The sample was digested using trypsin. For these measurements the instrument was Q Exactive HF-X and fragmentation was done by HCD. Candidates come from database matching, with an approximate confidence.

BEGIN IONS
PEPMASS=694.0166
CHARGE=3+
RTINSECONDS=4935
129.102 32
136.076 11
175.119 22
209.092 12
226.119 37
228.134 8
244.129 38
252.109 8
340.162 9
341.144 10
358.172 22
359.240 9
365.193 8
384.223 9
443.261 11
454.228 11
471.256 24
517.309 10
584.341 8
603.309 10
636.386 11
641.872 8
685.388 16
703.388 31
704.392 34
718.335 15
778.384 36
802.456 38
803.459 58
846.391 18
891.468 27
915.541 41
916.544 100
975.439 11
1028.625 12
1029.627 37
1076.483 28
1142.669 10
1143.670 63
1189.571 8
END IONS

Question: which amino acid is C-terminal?
Arginine, symbol R.

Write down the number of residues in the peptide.
18 amino acid residues.

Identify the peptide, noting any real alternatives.
NHIGINELITEQDEDALR
Chance of being right: 0.99

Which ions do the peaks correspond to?
778.38	b7
1076.48	y9
891.47	b8
175.12	y1
846.39	y7
718.34	y6
975.44	y8
603.31	y5
359.24	y3
1189.57	y10
365.19	b3
252.11	b2
Probable co-eluting peptide: DKNIIVWQLTR [z=2] - b2 244.13, b3 358.17, b4 471.26, y4 517.31, b5 584.34, y5 703.39, y6 802.46, y7 915.54, y8 1028.63, y9 1142.67